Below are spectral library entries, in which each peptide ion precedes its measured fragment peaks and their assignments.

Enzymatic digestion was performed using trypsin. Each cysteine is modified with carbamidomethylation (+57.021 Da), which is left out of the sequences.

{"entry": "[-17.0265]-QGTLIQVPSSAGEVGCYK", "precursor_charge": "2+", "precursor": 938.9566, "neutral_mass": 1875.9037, "mz": [337.188, 355.198, 365.184, 383.193, 450.865, 468.283, 470.210, 496.277, 509.082, 511.213, 527.228, 626.298, 628.294, 784.513, 812.359, 889.662, 894.464, 970.441, 1115.664, 1154.514, 1253.579], "h": [1, 13, 1, 19, 1, 7, 2, 11, 1, 1, 7, 6, 2, 2, 8, 3, 4, 4, 8, 100, 10], "label": ["", "a4", "b4-H2O", "b4", "", "a5", "y3", "b5", "", "", "y4", "y5", "", "", "y7", "", "", "y9", "", "y11", "y12"]}
Reliability: confident, 99%